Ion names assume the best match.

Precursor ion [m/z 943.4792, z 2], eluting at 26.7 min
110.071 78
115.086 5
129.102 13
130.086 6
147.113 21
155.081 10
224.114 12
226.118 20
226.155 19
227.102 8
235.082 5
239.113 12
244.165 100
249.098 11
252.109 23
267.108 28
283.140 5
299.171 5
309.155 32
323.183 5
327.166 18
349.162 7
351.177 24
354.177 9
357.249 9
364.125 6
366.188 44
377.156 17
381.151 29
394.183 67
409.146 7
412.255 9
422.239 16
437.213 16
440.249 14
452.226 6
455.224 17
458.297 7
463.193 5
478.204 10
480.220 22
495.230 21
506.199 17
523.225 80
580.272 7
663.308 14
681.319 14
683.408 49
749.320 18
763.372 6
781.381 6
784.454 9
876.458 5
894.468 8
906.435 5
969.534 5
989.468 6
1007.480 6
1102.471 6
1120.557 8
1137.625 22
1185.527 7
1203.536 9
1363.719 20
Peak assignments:
* 110.071 = H immonium
* 115.086 = a1
* 129.102 = y1-H2O
* 130.086 = y1-NH3
* 147.113 = y1
* 155.081 = internal PG
* 224.114 = internal NH-CO
* 226.118 = internal PAG
* 226.155 = y2-H2O
* 227.102 = internal EP
* 239.113 = b2-H2O
* 244.165 = y2
* 249.098 = internal HE-H2O
* 252.109 = internal NH
* 267.108 = internal HE
* 283.140 = internal PAGG
* 327.166 = internal GATP
* 354.177 = internal PAGGA
* 357.249 = y3
* 366.188 = a3
* 377.156 = b3-NH3
* 381.151 = internal NHE
* 394.183 = b3
* 440.249 = internal PGATL
* 455.224 = internal PAGGAT
* 458.297 = y4
* 478.204 = internal NHEP
* 495.230 = a4
* 506.199 = b4-NH3
* 523.225 = b4
* 683.408 = y7
* 749.320 = b6
* 784.454 = y8
* 969.534 = y11
* 1137.625 = y13
* 1185.527 = b12-H2O
* 1203.536 = b12
* 1363.719 = y15
Assignment: (carb)-VNHEPEPAGGATPGATLPK
Confidence: almost certain
Elemental formula: C81H128N24O28 | Protein's organism: Homo sapiens | Order not shown by the fragments: V1-H3, P5-E6, P7-A8, G9-A11, P13-A15

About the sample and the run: The sample was prepared from Homo sapiens. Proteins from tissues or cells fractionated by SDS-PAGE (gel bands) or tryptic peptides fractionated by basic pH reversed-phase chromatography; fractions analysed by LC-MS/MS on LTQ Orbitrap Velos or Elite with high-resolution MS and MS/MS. Conditions of this sample: clinical group: histologically normal; time: adult; material: CD4+ T cells; extract: basic reversed-phase peptide fractionation; method: basic reversed-phase fractionation, LTQ Orbitrap Velos; fraction: 22. Digestion of the proteins employed trypsin. The fragments were produced by HCD.